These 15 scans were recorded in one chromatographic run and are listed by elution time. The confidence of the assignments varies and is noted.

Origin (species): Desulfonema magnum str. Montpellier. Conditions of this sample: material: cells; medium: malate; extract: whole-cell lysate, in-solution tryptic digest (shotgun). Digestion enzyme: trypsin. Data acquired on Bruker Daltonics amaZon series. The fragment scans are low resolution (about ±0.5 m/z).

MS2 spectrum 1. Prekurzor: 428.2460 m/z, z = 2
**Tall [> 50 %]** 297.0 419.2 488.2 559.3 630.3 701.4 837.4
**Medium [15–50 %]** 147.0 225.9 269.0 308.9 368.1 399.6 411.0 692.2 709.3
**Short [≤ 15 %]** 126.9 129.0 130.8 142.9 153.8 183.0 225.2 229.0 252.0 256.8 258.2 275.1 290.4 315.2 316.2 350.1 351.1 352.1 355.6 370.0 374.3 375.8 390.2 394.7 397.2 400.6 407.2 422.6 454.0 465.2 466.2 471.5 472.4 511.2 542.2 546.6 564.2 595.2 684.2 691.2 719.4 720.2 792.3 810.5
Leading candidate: GPAAANVQK
Posterior probability: 99%
Modified residues: none
Protein: Major cold shock protein (cspA2, A0A975BH51)
Position in protein: 57-65
Peak labels:
m/z 129.0: y1-H2O
m/z 147.0: y1
m/z 225.9: b3
m/z 258.2: y2-NH3
m/z 275.1: y2
m/z 297.0: b4
m/z 350.1: b5-H2O
m/z 351.1: y7^2 or b5-NH3
m/z 368.1: b5
m/z 374.3: y3
m/z 399.6: y8^2
m/z 419.2: parent-H2O^2
m/z 465.2: b6-NH3
m/z 488.2: y4
m/z 542.2: y5-NH3
m/z 559.3: y5
m/z 564.2: b7-NH3
m/z 630.3: y6
m/z 691.2: b8-H2O
m/z 701.4: y7
m/z 709.3: b8

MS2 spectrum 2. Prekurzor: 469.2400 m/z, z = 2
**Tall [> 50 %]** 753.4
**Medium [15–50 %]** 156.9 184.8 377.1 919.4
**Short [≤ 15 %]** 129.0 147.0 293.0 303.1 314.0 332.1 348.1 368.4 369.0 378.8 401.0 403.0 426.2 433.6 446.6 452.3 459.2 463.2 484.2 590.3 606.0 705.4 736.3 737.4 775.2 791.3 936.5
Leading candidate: AIYEEGQK
Posterior probability: 95%
Modified residues: none
Protein: Chaperonin GroEL (groL, A0A975BVW0)
Position in protein: 97-104
Peak labels:
m/z 129.0: y1-H2O
m/z 156.9: a2
m/z 184.8: b2
m/z 332.1: y3
m/z 348.1: b3
m/z 377.1: y6^2
m/z 433.6: y7^2
m/z 459.2: b4-H2O
m/z 590.3: y5
m/z 736.3: y6-NH3
m/z 737.4: y6-NH3 M+1
m/z 753.4: y6
m/z 791.3: b7

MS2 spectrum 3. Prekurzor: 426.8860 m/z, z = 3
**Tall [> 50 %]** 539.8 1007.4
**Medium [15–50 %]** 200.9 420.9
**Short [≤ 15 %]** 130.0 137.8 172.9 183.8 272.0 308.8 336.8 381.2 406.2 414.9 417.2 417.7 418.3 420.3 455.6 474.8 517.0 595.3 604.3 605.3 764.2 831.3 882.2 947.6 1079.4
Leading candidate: AEAPYDDIKEK
Posterior probability: 98%
Modified residues: none
Protein: Sulfite reductase, dissimilatory-type, subunit alpha (dsrA, A0A975GRQ8)
Position in protein: 351-361
Peak labels:
m/z 172.9: a2
m/z 200.9: b2
m/z 272.0: b3
m/z 420.9: parent-H2O^3
m/z 517.0: y4
m/z 539.8: y9^2
m/z 1007.4: y8

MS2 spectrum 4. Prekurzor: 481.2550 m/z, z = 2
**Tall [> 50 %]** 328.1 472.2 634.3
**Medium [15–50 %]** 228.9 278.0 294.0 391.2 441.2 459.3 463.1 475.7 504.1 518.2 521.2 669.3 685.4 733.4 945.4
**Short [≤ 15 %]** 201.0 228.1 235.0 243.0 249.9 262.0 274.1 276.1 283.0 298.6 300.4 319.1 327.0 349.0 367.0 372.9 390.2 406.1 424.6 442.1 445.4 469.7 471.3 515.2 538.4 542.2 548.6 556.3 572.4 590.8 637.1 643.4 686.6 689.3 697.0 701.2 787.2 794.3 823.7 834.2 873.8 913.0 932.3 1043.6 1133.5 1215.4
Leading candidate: DLVIDSGSR
Posterior probability: 99%
Modified residues: none
Protein: Acetyl-CoA decarbonylase/synthase complex, subunit gamma (cdhE, A0A975BHJ2)
Position in protein: 228-236
Peak labels:
m/z 201.0: a2
m/z 262.0: y2
m/z 319.1: y3
m/z 328.1: b3
m/z 406.1: y4
m/z 441.2: b4
m/z 442.1: b4 M+1
m/z 472.2: parent-H2O^2
m/z 504.1: y5-NH3
m/z 521.2: y5
m/z 556.3: b5
m/z 634.3: y6
m/z 643.4: b6
m/z 733.4: y7
m/z 787.2: b8

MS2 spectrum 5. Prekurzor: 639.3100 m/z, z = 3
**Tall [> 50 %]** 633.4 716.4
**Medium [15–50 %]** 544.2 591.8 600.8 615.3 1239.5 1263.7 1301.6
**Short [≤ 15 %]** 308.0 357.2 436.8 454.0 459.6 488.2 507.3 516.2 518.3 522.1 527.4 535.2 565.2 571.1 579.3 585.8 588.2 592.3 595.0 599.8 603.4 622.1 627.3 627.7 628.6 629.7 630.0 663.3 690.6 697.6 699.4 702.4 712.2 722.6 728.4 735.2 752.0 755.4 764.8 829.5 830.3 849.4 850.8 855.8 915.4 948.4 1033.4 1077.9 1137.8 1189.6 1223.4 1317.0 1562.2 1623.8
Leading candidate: RTDDYAYTTLTPGAENK
Posterior probability: 99%
Modified residues: none
Protein: HTH domain-containing protein, Cro/C1-type and Cupin domain-containing (dnm_054740, A0A975BPU2)
Position in protein: 110-126
Peak labels:
m/z 488.2: b4
m/z 507.3: y10-H2O^2
m/z 516.2: y10^2
m/z 518.3: y5
m/z 535.2: b9-H2O^2
m/z 544.2: b9^2
m/z 591.8: b10-H2O^2
m/z 600.8: b10^2
m/z 615.3: y6
m/z 699.4: y7-NH3
m/z 716.4: y7
m/z 728.4: b13^2
m/z 829.5: y8
m/z 1301.6: b11

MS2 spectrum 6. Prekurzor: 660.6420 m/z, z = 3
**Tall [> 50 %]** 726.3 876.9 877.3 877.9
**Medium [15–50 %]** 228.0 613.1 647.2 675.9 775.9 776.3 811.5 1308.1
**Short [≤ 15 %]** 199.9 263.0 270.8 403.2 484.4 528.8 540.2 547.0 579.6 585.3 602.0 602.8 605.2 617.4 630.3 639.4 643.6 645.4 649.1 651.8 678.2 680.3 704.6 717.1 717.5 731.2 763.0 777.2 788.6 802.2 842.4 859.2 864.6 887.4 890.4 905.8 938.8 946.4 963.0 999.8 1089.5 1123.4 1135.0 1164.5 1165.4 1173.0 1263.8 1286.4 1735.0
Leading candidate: NIMAVTGEAPGFGDHHQAK
Posterior probability: 90%
Modified residues: none
Protein: Methylenetetrahydrofolate reductase (dnm_033720, A0A975BLJ6)
Position in protein: 99-117
Peak labels:
m/z 199.9: a2 or y2-H2O
m/z 228.0: b2
m/z 547.0: y10^2
m/z 585.3: y17^3
m/z 613.1: b6-NH3
m/z 630.3: b6
m/z 647.2: y12^2
m/z 675.9: y13^2
m/z 726.3: y14^2
m/z 775.9: y15^2
m/z 802.2: y16-H2O^2
m/z 811.5: y16^2
m/z 876.9: y17^2
m/z 887.4: b9
m/z 1164.5: y11

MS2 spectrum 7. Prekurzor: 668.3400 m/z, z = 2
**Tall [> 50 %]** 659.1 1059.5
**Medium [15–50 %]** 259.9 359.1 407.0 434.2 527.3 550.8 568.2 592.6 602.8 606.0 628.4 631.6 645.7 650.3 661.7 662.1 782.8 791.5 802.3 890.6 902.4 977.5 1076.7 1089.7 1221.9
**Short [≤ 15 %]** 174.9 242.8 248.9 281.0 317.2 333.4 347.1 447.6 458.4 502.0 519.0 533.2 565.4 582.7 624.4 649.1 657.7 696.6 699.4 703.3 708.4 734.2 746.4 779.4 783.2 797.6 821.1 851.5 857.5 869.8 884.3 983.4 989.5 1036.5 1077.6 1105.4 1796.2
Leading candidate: MQVSVEEVSTVK
Posterior probability: 99%
Modified residues: none
Protein: Trigger factor (tig, A0A975BN53)
Position in protein: 1-12
Peak labels:
m/z 259.9: b2
m/z 347.1: y3
m/z 359.1: b3
m/z 434.2: y4
m/z 527.3: b5-H2O
m/z 533.2: y5
m/z 602.8: y11^2
m/z 659.1: parent-H2O^2
m/z 662.1: y6
m/z 791.5: y7
m/z 884.3: b8-H2O
m/z 890.6: y8
m/z 902.4: b8
m/z 977.5: y9
m/z 989.5: b9
m/z 1059.5: y10-NH3
m/z 1076.7: y10
m/z 1077.6: y10 M+1

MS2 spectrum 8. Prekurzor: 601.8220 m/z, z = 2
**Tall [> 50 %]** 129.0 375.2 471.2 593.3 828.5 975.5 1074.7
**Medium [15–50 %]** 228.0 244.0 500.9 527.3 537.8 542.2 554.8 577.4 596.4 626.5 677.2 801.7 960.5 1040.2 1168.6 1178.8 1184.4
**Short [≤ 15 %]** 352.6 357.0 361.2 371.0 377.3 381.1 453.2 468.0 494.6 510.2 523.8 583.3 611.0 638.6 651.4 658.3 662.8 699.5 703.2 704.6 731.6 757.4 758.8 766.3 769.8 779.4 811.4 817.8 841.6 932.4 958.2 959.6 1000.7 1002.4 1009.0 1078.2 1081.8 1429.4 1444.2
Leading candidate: KVWLVSDMPK
Posterior probability: 99%
Modified residues: none
Protein: Acetate--CoA ligase (acsA1, A0A975BJM0)
Position in protein: 627-636
Peak labels:
m/z 129.0: y1-H2O
m/z 228.0: b2
m/z 244.0: y2
m/z 375.2: y3
m/z 510.2: b4-NH3
m/z 527.3: b4
m/z 537.8: y9^2
m/z 577.4: y5
m/z 593.3: parent-H2O^2
m/z 626.5: b5
m/z 658.3: y6-H2O
m/z 811.4: b7-NH3
m/z 828.5: b7
m/z 959.6: b8
m/z 975.5: y8
m/z 1074.7: y9

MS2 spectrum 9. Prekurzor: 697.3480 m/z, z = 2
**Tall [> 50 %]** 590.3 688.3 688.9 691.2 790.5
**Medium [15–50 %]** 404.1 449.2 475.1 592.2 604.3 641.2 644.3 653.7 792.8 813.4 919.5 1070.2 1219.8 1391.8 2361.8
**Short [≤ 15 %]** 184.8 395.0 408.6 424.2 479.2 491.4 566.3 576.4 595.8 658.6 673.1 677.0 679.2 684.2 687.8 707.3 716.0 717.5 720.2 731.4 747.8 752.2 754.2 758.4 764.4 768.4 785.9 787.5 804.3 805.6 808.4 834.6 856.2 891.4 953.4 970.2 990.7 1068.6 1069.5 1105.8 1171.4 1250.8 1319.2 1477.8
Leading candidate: VILDYVTDANDR
Posterior probability: 99%
Modified residues: none
Protein: Serine protein kinase (prkA, A0A975GNY4)
Position in protein: 486-497
Peak labels:
m/z 404.1: y3
m/z 424.2: b4-NH3
m/z 475.1: y4
m/z 576.4: a5
m/z 590.3: y5
m/z 604.3: b5
m/z 673.1: y6-H2O
m/z 688.3: parent-H2O^2
m/z 691.2: y6
m/z 790.5: y7
m/z 804.3: b7
m/z 891.4: a8
m/z 919.5: b8
m/z 953.4: y8
m/z 990.7: b9
m/z 1068.6: y9
m/z 1219.8: b11

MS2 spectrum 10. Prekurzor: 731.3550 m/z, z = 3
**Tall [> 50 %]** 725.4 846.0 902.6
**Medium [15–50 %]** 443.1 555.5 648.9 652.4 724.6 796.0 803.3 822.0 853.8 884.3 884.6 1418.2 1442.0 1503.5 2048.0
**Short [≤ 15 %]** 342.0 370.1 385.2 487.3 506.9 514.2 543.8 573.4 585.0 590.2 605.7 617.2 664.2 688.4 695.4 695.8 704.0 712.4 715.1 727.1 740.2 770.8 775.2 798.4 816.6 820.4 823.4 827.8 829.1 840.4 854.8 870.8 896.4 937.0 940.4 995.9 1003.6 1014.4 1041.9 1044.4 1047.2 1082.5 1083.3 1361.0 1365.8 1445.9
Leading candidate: GSGWVDYMWPKPGEEAPSAK
Posterior probability: 90%
Modified residues: none
Protein: Double Cache 2 domain-containing protein (dnm_043390, A0A975BMP2)
Position in protein: 111-130
Peak labels:
m/z 370.1: b4-H2O
m/z 385.2: y4-NH3
m/z 443.1: y9^2
m/z 487.3: b5
m/z 590.2: b10^2
m/z 648.9: y12^2
m/z 712.4: y19^3
m/z 725.4: parent-H2O^3
m/z 796.0: y14^2 or b14^2
m/z 853.8: y15^2
m/z 896.4: b8
m/z 902.6: y16^2
m/z 995.9: y17^2
m/z 1014.4: b19-H2O^2
m/z 1082.5: b9
m/z 2048.0: y18

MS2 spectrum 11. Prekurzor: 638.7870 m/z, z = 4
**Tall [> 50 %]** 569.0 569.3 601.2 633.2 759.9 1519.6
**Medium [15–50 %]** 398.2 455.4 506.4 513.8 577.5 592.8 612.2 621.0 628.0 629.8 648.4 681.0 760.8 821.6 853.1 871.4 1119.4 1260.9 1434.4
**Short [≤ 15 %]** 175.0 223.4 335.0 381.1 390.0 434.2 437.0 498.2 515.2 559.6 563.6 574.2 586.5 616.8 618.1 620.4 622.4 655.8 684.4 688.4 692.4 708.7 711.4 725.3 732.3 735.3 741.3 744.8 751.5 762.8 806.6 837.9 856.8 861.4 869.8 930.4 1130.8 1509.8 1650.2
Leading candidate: none found

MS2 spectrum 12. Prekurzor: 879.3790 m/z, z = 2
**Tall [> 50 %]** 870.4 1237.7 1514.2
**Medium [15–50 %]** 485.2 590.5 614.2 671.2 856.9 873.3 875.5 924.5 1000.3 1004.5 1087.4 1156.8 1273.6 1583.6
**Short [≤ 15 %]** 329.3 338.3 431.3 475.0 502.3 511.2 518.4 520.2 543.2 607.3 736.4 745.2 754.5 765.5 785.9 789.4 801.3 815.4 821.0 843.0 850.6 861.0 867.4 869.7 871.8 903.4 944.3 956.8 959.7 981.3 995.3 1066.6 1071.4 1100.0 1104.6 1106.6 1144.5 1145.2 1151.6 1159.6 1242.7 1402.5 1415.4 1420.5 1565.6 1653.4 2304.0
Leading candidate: AGDLYSFMDSGEFYR
Posterior probability: 99%
Modified residues: none
Protein: Phosphoserine aminotransferase (serC, A0A975BW58)
Position in protein: 273-287
Peak labels:
m/z 329.3: a4
m/z 338.3: y2
m/z 485.2: y3
m/z 502.3: b5-H2O
m/z 520.2: b5
m/z 607.3: b6
m/z 614.2: y4
m/z 671.2: y5
m/z 736.4: b7-H2O
m/z 815.4: y13^2
m/z 867.4: b8-H2O
m/z 870.4: parent-H2O^2
m/z 873.3: y7
m/z 1000.3: b9
m/z 1004.5: y8
m/z 1087.4: b10
m/z 1144.5: b11
m/z 1151.6: y9
m/z 1273.6: b12
m/z 1402.5: b13-H2O
m/z 1420.5: b13
m/z 1565.6: b14-H2O
m/z 1583.6: b14

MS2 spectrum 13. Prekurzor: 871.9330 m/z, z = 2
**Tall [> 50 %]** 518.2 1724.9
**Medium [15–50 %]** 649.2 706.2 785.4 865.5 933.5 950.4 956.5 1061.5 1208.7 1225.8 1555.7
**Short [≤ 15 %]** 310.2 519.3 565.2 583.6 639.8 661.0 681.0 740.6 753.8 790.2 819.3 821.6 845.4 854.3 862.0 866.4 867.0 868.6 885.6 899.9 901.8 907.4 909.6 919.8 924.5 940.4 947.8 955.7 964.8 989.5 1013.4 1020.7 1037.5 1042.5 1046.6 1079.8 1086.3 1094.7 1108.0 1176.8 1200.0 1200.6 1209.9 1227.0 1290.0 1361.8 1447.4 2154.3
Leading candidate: QVNILLENLGMPMDR
Posterior probability: 90%
Modified residues: none
Protein: Acetyl-CoA decarbonylase/synthase complex, subunit delta (cdhD, A0A975BGJ1)
Position in protein: 190-204
Peak labels:
m/z 518.2: y4
m/z 519.3: y4 M+1
m/z 649.2: y5
m/z 706.2: y6
m/z 819.3: y7
m/z 907.4: b8-NH3
m/z 924.5: b8
m/z 933.5: y8
m/z 1020.7: b9-NH3
m/z 1037.5: b9
m/z 1094.7: b10
m/z 1208.7: b11-NH3
m/z 1209.9: b11-NH3 M+1
m/z 1225.8: b11

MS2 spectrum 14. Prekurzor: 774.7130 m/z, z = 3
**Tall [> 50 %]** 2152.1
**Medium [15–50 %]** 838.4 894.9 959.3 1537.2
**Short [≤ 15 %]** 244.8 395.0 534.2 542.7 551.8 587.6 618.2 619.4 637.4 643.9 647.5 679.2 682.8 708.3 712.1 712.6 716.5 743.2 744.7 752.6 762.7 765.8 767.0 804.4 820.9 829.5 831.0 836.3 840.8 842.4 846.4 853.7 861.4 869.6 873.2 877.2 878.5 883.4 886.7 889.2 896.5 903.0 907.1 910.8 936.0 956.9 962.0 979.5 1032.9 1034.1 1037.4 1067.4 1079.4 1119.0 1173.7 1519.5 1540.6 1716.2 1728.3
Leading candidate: GISFEIMEEIADISSEESHAK
Posterior probability: 90%
Modified residues: none
Protein: Cyclic nucleotide-binding domain-containing protein (dnm_000340, A0A975GJY1)
Position in protein: 11-31
Peak labels:
m/z 534.2: b5
m/z 551.8: y10^2
m/z 587.6: y11^2
m/z 619.4: a6
m/z 643.9: y12^2
m/z 647.5: b6
m/z 708.3: y13^2
m/z 829.5: y15-H2O^2
m/z 838.4: y15^2
m/z 894.9: y16^2
m/z 959.3: y17^2
m/z 1173.7: y11
m/z 2152.1: y19

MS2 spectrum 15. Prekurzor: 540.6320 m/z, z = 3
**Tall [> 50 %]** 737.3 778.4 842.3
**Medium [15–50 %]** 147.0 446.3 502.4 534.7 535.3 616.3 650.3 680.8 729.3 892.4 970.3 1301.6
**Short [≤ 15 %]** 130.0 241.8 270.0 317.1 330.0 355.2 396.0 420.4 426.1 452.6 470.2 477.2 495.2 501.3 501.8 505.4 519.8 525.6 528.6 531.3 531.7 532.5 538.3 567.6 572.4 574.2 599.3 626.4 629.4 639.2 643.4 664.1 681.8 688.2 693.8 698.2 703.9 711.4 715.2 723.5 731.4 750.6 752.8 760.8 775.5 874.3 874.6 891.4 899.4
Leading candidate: VNEMAALLQDFAGLK
Posterior probability: 99%
Modified residues: none
Protein: Acetate--CoA ligase (acsA1, A0A975BJM0)
Position in protein: 130-144
Peak labels:
m/z 130.0: y1-NH3
m/z 147.0: y1
m/z 317.1: y3
m/z 446.3: y8^2
m/z 502.4: y9^2
m/z 535.3: y5
m/z 538.3: y10^2
m/z 599.3: b6-NH3
m/z 616.3: b6
m/z 639.2: y12^2
m/z 643.4: b12-H2O^2
m/z 650.3: y6
m/z 680.8: b13^2
m/z 703.9: y13^2
m/z 729.3: b7
m/z 737.3: b14^2
m/z 760.8: y14^2
m/z 778.4: y7
m/z 842.3: b8
m/z 891.4: y8